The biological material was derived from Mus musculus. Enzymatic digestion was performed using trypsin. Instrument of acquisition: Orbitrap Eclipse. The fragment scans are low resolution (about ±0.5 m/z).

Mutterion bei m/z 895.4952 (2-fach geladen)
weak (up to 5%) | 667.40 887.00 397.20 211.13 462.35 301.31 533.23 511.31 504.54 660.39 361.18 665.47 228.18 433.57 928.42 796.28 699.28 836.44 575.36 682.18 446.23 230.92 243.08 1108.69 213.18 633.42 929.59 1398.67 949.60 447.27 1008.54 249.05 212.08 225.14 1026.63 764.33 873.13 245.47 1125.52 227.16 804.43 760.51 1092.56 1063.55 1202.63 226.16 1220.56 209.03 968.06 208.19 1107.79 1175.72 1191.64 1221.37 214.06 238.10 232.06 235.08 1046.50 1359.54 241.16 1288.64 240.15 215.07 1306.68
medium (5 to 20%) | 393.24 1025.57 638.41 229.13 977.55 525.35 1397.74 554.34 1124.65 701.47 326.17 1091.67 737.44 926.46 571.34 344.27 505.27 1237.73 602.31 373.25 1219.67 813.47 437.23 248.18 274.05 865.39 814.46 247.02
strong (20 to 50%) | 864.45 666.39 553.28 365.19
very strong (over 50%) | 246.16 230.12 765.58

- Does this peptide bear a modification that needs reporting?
  Yes. Modification list: a TMT 6/10/11-plex tag on the N-terminus and carbamidomethylation on C2.

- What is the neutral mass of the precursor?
  Multiplying (m/z − 1.00728) by 2 gives a neutral mass of 1788.976 Da.

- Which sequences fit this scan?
  [TMT6plex]-YC[Carbamidomethyl]LVVLNQPLDAR
Confidence: very strong
Not ruled out: none close

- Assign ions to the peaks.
  y2-H2O at 228.18, y2-NH3 at 229.13, y2 at 246.16, y3 at 361.18, a1 at 365.19, b1 at 393.24, a2 at 525.35, b2 at 553.28, y5 at 571.34, a3 at 638.41, b3 at 666.39, b3 isotope at 667.40, a4 at 737.44, b4 at 765.58, y7 at 813.47, a5 at 836.44, b5 at 864.45, b5 isotope at 865.39, y8 at 926.46, a6 at 949.60, b6 at 977.55, y9-NH3 at 1008.54, y9 at 1025.57, y9 isotope at 1026.63, b7 at 1091.67, b7 isotope at 1092.56, y10 at 1124.65, y10 isotope at 1125.52, b8 at 1219.67, b8 isotope at 1220.56, y11 at 1237.73, y12 at 1397.74, y12 isotope at 1398.67

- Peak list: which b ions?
  b1, b2, b3, b4, b5, b6, b7 and b8.

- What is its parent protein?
  Thiamine pyrophosphokinase 1 (Tpk1, Q9R0M5), residues 19 to 31.

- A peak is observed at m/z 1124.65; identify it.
  You are looking at y10 at m/z 1124.65, which corresponds to the last 10 residues (VVLNQPLDAR), charge 1+.

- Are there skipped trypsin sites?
  No site was missed.